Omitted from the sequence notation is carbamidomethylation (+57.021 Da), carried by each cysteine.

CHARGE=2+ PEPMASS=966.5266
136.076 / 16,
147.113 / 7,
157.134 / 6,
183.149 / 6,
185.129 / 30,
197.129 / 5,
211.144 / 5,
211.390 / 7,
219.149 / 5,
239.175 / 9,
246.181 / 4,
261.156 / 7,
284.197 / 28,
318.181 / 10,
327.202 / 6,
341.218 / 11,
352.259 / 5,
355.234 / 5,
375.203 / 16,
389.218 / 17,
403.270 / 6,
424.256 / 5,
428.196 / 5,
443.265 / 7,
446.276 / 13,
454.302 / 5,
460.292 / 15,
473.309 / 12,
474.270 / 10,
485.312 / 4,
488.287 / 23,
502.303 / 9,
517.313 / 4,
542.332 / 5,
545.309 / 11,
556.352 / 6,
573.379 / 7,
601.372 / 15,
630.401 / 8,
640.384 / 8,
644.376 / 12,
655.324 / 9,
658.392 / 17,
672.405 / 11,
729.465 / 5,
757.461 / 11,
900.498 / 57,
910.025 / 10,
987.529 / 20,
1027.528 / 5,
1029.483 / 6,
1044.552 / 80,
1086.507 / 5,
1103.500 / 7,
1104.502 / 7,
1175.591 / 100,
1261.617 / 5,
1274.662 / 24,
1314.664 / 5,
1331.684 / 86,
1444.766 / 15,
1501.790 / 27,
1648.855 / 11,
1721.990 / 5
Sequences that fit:
* IAVFGLGVMGSPMAQNLVK	99%
Modified residues: none
Calculated monoisotopic mass: 1931.0373 Da
Mass error: +0.7 ppm
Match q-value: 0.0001
Organism: Synechocystis sp.
Stretches of unproven order: I1-A2, P12-M13, N16-L17
Peak labels: 147.113 (y1+), 157.134 (a2+), 185.129 (b2+), 246.181 (y2+), 284.197 (b3+), 318.181 (AVF internal), 327.202 (NLV internal), 375.203 (AVFG internal), 428.196 (PMAQ internal), 460.292 (a5+), 473.309 (y4+), 488.287 (b5+), 573.379 (a6+), 601.372 (b6+), 630.401 (a7+), 640.384 (b7-H2O+), 655.324 (PMAQNL internal), 658.392 (b7+), 672.405 (y6+), 729.465 (a8+), 757.461 (b8+), 900.498 (y8+), 987.529 (y9+), 1027.528 (y10-NH3+), 1044.552 (y10+), 1175.591 (y11+), 1274.662 (y12+), 1314.664 (y13-NH3+), 1331.684 (b14+), 1444.766 (y14+), 1501.790 (y15+), 1648.855 (y16+)

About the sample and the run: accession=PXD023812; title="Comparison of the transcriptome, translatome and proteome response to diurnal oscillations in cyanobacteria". Sampled organism(s): Synechocystis sp. PCC 6803 substr. GT-I. The sample: strain: PCC 6803 substrain GT-I; material: cells; medium: BG-11; setting: turbidostat photobioreactor, artificial day-night light regime, 7% CO2. The protease used was trypsin. For these measurements the instrument was Q Exactive HF and fragmentation was done by HCD.